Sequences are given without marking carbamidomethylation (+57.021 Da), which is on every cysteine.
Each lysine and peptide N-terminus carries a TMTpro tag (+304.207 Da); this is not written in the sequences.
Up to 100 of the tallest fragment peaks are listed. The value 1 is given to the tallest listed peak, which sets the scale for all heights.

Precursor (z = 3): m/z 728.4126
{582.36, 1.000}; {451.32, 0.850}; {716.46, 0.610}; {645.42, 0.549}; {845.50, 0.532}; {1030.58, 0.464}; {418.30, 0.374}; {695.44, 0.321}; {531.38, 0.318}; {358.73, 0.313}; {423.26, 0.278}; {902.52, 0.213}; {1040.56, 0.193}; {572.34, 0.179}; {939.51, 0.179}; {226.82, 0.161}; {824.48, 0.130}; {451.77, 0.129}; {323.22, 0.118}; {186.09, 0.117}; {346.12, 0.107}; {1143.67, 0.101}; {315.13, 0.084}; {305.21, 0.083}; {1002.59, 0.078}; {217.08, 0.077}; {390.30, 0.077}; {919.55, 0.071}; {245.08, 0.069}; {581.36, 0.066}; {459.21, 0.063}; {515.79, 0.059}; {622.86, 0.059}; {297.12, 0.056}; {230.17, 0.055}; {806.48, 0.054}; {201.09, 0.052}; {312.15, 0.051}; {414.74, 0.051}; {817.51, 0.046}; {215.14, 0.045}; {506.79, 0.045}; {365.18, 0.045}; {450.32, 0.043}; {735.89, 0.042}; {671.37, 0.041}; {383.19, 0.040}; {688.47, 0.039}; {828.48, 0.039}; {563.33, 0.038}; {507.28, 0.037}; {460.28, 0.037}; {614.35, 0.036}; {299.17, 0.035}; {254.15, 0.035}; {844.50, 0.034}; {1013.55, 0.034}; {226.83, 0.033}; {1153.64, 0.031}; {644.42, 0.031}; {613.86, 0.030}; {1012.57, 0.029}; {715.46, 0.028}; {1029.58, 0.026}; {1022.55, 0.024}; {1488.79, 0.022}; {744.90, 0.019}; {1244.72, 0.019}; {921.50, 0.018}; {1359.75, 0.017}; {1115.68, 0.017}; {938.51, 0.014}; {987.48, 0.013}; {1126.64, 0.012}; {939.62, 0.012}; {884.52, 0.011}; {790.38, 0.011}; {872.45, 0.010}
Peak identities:
451.32	y1+ +K
582.36	y2+ +M
695.44	y3+ +L
824.48	y4+ +E
939.51	y5+ +D
1040.56	y6+ +T
1153.64	y7+ +L
418.30	b1+ +I
531.38	b2+ +I
645.42	b3+ +N
716.46	b4+ +A
845.50	b5+ +E
902.52	b6+ +G
1030.58	b7+ +Q
1143.67	b8+ +L
1244.72	b9+ +T
1488.79	b11+ +DE
806.48	y4-H2O+
921.50	y5-H2O+
1022.55	y6-H2O+
828.48	b5-NH3+
884.52	b6-H2O+
1012.57	b7-H2O+
1013.55	b7-NH3+
1126.64	b8-NH3+
390.30	a1+
688.47	a4+
817.51	a5+
1002.59	a7+
1115.68	a8+
186.09	NA internal
201.09	AE internal
215.14	LT internal
217.08	TD internal
245.08	DE internal
297.12	NAE-H2O internal
299.17	INA internal
315.13	NAE internal
346.12	TDE internal
459.21	LTDE internal
305.21	cleaved tag
Best candidate: IINAEGQLTDELMK (prob. 99%)
PTMs: only the fixed ones
Molecular formula: C83[13C]14H165N19[15N]4O30S
Theoretical neutral mass: 2182.2165 Da
Precursor error: -0.2 ppm
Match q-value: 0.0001
Species: Bdellovibrio bacteriovorus
Precursor neutral mass: 2182.216 Da

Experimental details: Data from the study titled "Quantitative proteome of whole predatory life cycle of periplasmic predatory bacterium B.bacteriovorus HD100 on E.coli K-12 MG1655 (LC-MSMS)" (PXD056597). The analysed material came from Bdellovibrio bacteriovorus HD100. The peptides come from proteins digested with trypsin. Instrument for these spectra: Orbitrap Fusion Lumos.